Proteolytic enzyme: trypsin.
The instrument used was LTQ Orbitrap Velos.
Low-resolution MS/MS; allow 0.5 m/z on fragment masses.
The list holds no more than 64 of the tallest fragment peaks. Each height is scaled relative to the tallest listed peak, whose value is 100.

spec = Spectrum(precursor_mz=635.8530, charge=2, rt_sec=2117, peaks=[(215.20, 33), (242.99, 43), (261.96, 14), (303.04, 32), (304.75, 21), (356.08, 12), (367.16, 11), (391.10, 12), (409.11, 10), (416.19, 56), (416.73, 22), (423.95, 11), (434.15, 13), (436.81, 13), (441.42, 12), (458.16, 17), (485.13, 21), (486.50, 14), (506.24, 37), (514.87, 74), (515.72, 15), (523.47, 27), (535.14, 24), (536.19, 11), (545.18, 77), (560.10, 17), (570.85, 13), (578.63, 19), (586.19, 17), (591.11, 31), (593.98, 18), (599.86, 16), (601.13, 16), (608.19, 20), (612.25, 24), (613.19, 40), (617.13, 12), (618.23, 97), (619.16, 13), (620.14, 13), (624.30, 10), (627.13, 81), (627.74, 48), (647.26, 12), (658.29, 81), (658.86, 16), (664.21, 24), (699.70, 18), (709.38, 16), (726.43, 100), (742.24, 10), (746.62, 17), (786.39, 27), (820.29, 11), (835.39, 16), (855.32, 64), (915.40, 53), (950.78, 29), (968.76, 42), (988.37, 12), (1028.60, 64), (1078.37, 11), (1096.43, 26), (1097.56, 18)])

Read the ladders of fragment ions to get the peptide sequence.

Precursor at m/z 635.8530 and 2+, hence neutral mass 1269.691 Da.

y series, C-terminal residue first, counted from water plus a proton (19.018):
y2 303.04: +284.02 = tentatively F + H, or H + M(+15.99), or K/Q + R, order unknown
y3 416.19: +113.15 = L/I
y4 545.18: +128.99 = E
y5 658.29: +113.11 = L/I
y6 786.39: +128.10 = K/Q
y7 915.40: +129.01 = E
y8 1028.60: +113.20 = L/I
From the last y ion up to MH+: 242.10 = tentatively E + L/I, or K/Q + N, order unknown

b series (read from the N-terminus; start 1.007, a proton):
b2 242.99: +241.98 = tentatively E + L/I, or K/Q + N, order unknown
b3 356.08: +113.09 = L/I
b4 485.13: +129.05 = E
b5 613.19: +128.06 = K/Q
b6 726.43: +113.24 = L/I
b7 855.32: +128.89 = E
b9 1096.43: +241.11 = tentatively K/Q + L/I, order unknown
From the end of the b ladder to the whole peptide (MH+, less water): 156.26 = R

Given the precursor mass, the b ion at 1096.43 and the y ion at 303.04 break bonds that are 127.76 apart: K/Q

These steps get as far as [241.98 Da]LE(K/Q)LEL(K/Q)R, leaving the gaps open. Mass does not tell L from I, so L stands for either.

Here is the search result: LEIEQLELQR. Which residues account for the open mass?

LE accounts for the 241.98 gap (calc. 242.127).
Calculated mass 1269.693 Da; observed 1269.691 Da.

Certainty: near certain, 99%
Fragment ions: 303.04 = y2 +QR; 416.19 = y3 +L; 545.18 = y4 +E; 658.29 = y5 +L; 786.39 = y6 +Q; 915.40 = y7 +E; 458.16 = y7²⁺; 1028.60 = y8 +I; 514.87 = y8²⁺; 242.99 = b2 +LE; 356.08 = b3 +I; 485.13 = b4 +E; 613.19 = b5 +Q; 726.43 = b6 +L; 855.32 = b7 +E; 1096.43 = b9 +LQ; 709.38 = b6-NH3; 215.20 = a2; 627.13 = prec-H2O²⁺; 627.74 = prec-NH3²⁺; 1097.56 = b9 iso1